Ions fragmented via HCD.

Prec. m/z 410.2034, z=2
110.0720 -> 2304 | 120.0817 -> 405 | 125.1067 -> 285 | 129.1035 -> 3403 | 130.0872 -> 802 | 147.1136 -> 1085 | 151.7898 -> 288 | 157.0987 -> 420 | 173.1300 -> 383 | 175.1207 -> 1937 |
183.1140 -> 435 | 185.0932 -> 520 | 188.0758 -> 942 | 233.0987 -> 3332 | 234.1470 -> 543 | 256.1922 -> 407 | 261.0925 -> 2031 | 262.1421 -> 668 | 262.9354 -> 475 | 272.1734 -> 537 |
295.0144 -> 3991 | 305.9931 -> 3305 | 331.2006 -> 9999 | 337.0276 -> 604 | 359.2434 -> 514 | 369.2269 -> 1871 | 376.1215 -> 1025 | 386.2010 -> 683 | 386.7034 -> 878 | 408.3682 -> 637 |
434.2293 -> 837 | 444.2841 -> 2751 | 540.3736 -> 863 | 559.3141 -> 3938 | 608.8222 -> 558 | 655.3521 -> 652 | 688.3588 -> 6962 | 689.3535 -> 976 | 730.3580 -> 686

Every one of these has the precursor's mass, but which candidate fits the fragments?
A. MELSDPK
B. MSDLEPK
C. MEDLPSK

(C)
Tally of matched b and y ions: 4 for A, 2 for B and 8 for C.

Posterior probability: 99%
Identified fragments: 129.1035 (y(1)-H2O), 130.0872 (y(1)-NH3), 147.1136 (y(1)), 157.0987 (internal-PS-CO), 185.0932 (internal-PS), 233.0987 (a(2)), 234.1470 (y(2)), 261.0925 (b(2)), 331.2006 (y(3)), 376.1215 (b(3)), 444.2841 (y(4)), 559.3141 (y(5)), 688.3588 (y(6))